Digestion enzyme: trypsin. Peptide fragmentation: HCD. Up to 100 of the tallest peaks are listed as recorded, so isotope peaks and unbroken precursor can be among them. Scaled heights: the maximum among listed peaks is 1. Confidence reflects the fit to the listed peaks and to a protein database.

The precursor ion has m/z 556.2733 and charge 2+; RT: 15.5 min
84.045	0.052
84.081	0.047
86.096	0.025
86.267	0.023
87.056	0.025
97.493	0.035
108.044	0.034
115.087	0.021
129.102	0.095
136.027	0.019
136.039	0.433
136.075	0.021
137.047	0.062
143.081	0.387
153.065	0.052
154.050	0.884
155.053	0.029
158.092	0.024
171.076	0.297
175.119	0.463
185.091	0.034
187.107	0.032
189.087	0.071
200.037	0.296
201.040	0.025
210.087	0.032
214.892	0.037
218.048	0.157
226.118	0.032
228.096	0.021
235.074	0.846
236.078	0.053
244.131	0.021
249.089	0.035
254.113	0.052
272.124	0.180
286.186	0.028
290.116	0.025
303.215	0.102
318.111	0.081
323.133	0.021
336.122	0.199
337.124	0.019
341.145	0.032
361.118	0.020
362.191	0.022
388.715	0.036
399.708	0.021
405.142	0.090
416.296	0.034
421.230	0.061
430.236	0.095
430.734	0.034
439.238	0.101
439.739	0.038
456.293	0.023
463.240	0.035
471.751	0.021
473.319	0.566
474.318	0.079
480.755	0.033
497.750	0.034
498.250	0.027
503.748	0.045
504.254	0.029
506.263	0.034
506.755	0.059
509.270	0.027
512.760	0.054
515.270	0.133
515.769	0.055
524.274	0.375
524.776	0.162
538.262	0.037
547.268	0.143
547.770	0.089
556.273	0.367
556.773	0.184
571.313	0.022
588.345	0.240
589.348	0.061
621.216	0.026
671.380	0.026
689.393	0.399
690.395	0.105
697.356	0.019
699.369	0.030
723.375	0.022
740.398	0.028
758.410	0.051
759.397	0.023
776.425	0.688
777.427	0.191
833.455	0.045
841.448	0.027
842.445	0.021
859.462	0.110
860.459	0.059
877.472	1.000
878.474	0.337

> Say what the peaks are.
84.08 immonium K-NH3 | 86.10 immonium L/I | 158.09 y1-NH3+ | 171.08 b2-CH4SO+ | 175.12 y1+ | 189.09 internal TS | 235.07 b2+ | 236.08 b2+ iso1 | 249.09 internal M[+15.9949]T | 272.12 b3-CH4SO+ | 286.19 y2-NH3+ | 303.22 y2+ | 318.11 b3-H2O+ | 336.12 b3+ | 337.12 b3+ iso1 | 388.72 y7++ | 405.14 b4-H2O+ | 416.30 y3+ | 430.24 y8-H2O++ | 430.73 y8-H2O++ iso1 | 439.24 y8++ | 439.74 y8++ iso1 | 456.29 y4-NH3+ | 473.32 y4+ | 474.32 y4+ iso1 | 480.76 y9-CH4SO++ | 503.75 y9-H2O++ | 504.25 y9-H2O++ iso1 | 512.76 y9++ | 524.27 precursor-CH4SO++ | 524.78 precursor-CH4SO++ iso1 | 547.27 precursor-H2O++ | 547.77 precursor-H2O++ iso1 | 556.27 precursor++ | 556.77 precursor++ iso1 | 571.31 y5-NH3+ | 588.35 y5+ | 589.35 y5+ iso1 | 621.22 b6-H2O+ | 671.38 y6-H2O+ | 689.39 y6+ | 690.40 y6+ iso1 | 758.41 y7-H2O+ | 759.40 y7-NH3+ | 776.43 y7+ | 777.43 y7+ iso1 | 859.46 y8-H2O+ | 860.46 y8-H2O+ iso1 | 877.47 y8+ | 878.47 y8+ iso1

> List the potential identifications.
{"SM[+15.9949]TSTDGLKR": "firm, 99%"}

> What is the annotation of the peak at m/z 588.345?
m/z 588.345 is y5+: the last 5 residues (DGLKR), charge 1+.

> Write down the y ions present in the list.
y1, y2, y3, y4, y5, y6, y7, y8 and y9.